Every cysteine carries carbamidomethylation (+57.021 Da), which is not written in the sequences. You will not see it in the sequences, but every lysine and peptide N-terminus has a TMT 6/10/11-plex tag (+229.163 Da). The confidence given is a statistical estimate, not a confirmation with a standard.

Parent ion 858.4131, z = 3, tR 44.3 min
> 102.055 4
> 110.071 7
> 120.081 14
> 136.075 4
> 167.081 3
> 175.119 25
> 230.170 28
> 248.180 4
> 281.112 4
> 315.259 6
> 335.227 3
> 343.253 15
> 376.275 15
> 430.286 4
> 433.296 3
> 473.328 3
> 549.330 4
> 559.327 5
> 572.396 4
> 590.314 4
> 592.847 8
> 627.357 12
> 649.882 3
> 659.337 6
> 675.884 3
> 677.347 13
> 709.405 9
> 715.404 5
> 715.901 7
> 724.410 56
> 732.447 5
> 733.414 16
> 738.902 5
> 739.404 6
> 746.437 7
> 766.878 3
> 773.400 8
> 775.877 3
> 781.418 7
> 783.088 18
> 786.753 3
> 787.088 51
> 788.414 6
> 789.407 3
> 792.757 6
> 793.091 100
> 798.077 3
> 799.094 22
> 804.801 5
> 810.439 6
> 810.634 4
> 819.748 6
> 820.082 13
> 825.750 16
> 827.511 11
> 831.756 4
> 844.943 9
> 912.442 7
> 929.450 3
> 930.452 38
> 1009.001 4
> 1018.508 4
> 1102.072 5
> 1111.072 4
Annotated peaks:
120.081,immonium F
175.119,y1
230.170,whole tag
315.259,a1
343.253,b1
430.286,b2
549.330,y10(2+)
590.314,b3
592.847,y11(2+)
627.357,y12-H3PO4(2+)
659.337,b4-H2O
675.884,y13-H3PO4(2+)
677.347,b4
724.410,y14-H3PO4(2+)
773.400,y14(2+)
825.750,precursor-H3PO4(3+)
827.511,y7
930.452,b7-H3PO4
Top hit: ISCSPSS(ph)PPS(ph)SGGRPLFPVVR (confidence 75%); else ISCSPSS(ph)PPSS(ph)GGRPLFPVVR (confidence 10%); else ISCSPS(ph)SPPS(ph)SGGRPLFPVVR (confidence 10%)
Localization is not certain.
Protein match: Thyroid hormone receptor-associated protein 3b isoform X1 (thrap3b, A0AB32TCL0)
Protein positions: 459-479
Neutral mass: 2572.217 Da

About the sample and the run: Sample source (organism): Danio rerio. Experimental condition: material: liver; extract: IMAC phosphopeptide enrichment; tmt mix: wild type and elovl6 knockout livers. Digestion: trypsin. The fragmentation method was HCD, and the measurements were made on Q Exactive Plus.